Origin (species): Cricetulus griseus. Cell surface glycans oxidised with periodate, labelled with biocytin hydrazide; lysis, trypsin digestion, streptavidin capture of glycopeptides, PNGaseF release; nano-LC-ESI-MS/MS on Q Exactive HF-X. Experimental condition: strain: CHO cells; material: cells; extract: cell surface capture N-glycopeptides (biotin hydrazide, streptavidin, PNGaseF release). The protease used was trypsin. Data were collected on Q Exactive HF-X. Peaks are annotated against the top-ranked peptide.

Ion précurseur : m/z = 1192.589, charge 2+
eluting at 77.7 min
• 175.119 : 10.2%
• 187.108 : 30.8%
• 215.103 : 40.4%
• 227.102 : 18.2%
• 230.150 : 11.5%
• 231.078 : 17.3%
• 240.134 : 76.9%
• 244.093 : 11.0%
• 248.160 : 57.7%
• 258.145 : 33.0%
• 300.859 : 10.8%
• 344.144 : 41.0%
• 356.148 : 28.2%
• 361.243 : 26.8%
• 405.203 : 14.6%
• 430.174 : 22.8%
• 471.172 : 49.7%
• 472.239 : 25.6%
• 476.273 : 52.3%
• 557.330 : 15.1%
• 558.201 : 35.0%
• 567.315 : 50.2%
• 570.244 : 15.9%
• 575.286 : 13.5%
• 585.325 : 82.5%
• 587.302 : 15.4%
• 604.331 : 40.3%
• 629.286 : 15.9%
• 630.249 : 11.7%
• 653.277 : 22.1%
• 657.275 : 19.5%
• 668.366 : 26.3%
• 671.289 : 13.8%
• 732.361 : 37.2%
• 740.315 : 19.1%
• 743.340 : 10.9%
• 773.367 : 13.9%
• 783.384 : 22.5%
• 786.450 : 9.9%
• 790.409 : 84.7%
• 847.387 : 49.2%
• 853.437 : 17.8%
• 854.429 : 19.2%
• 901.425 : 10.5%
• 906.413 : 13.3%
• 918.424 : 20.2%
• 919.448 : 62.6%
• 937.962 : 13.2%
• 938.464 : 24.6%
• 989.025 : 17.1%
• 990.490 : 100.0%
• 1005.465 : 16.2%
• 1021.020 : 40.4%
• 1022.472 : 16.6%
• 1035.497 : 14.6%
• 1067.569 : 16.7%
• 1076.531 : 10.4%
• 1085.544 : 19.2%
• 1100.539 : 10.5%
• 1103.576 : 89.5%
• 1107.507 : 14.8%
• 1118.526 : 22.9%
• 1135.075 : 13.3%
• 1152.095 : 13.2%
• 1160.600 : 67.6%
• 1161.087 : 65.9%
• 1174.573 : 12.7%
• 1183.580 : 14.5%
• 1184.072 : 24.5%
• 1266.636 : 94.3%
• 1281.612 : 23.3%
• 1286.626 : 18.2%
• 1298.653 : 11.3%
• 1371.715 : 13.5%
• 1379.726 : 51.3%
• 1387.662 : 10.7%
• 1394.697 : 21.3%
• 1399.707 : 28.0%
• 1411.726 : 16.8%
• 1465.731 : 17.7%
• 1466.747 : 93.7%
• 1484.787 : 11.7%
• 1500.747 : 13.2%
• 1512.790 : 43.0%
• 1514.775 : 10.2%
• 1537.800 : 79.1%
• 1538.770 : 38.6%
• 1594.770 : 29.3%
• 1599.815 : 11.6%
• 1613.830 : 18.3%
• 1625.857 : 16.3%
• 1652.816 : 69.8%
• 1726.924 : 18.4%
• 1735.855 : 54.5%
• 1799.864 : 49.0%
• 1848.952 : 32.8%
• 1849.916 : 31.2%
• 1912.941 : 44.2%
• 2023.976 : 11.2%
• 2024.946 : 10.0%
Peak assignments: 248.160 -> y2; 361.243 -> y3; 476.273 -> y4; 604.331 -> y5; 790.409 -> y6; 919.448 -> y7; 990.490 -> y8; 1103.576 -> y9; 1266.636 -> y10; 1379.726 -> y11; 1466.747 -> y12; 1537.800 -> y13; 1652.816 -> y14; 1799.864 -> y15; 1912.941 -> y16; 1021.020 -> y17²⁺; 1085.544 -> y18²⁺; 1135.075 -> y19²⁺; 215.103 -> b2; 344.144 -> b3; 472.239 -> b4; 585.325 -> b5; 732.361 -> b6; 847.387 -> b7; 918.424 -> b8; 1005.465 -> b9; 1281.612 -> b11; 1394.697 -> b12; 1465.731 -> b13; 1594.770 -> b14; 230.150 -> y2-H2O; 587.302 -> y5-NH3; 1735.855 -> y15-CH4SO; 1848.952 -> y16-CH4SO; 989.025 -> y17-CH4SO²⁺; 1076.531 -> y18-H2O²⁺; 567.315 -> b5-H2O; 668.366 -> b6-CH4SO; 783.384 -> b7-CH4SO; 854.429 -> b8-CH4SO; 1100.539 -> b10-H2O; 187.108 -> a2; 557.330 -> a5; 1183.580 -> precursor-H2O²⁺; 1184.072 -> precursor-NH3²⁺; 240.134 -> int EK-H2O; 244.093 -> int QN(+0.98); 258.145 -> int EK; 430.174 -> int WQN(+0.98)
Proposed peptide: DVEKLM(+15.99)DASLYLAEWQN(+0.98)ITK (very strong)
PTMs: oxidation on M6 and deamidation on N17; Molecular formula: C106H166N24O36S; Calculated mass: 2383.1617 Da; Cleavages seen: 18 of 19; Observed mass: 2383.163 Da; Order not fixed by the main ion series: T19-K20